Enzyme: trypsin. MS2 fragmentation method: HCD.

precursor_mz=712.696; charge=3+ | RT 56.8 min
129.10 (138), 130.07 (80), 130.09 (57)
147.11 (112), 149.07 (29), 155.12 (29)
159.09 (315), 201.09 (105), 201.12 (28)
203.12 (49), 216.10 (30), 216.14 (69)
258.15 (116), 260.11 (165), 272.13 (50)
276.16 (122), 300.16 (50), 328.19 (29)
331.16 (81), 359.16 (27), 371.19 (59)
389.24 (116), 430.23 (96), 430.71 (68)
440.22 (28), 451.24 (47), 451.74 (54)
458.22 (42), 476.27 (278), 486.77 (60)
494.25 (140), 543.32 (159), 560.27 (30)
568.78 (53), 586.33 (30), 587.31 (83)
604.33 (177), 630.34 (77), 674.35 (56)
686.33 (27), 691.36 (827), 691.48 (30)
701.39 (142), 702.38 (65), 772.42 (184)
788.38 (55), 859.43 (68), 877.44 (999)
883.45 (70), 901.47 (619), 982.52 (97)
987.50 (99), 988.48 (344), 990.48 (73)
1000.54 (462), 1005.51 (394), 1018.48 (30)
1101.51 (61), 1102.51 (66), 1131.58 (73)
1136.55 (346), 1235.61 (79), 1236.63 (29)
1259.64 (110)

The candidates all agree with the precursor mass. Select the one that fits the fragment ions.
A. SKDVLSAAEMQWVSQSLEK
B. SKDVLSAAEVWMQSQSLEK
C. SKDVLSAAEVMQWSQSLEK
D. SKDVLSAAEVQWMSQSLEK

C
Matched b and y ions stand at 16 for A, 19 for B, 23 for C and 19 for D.

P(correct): 0.99
Ions assigned: 129.10 [y1-H2O], 130.09 [y1-NH3], 147.11 [y1], 159.09 [immonium W], 201.09 [int(AE)], 201.12 [int(LS)], 216.10 [int(SQ)], 216.14 [b2], 258.15 [y2-H2O], 260.11 [int(MQ)], 272.13 [int(AAE)], 276.16 [y2], 300.16 [int(AEV)], 328.19 [int(DVL)], 331.16 [b3], 371.19 [int(AAEV)], 389.24 [y3], 430.23 [b4], 430.71 [y7-NH3++], 451.24 [b9++], 451.74 [b9++ isotope], 476.27 [y4], 494.25 [y8-H2O++], 543.32 [b5], 560.27 [y9-NH3++], 568.78 [y9++], 586.33 [y5-H2O], 587.31 [y5-NH3], 604.33 [y5], 630.34 [b6], 674.35 [y6-NH3], 691.36 [y6], 701.39 [b7], 772.42 [b8], 788.38 [y14-H2O++], 859.43 [y7-H2O], 877.44 [y7], 883.45 [b9-H2O], 901.47 [b9], 982.52 [b10-H2O], 987.50 [y8-H2O], 988.48 [y8-NH3], 1000.54 [b10], 1005.51 [y8], 1131.58 [b11], 1136.55 [y9], 1235.61 [y10], 1259.64 [b12]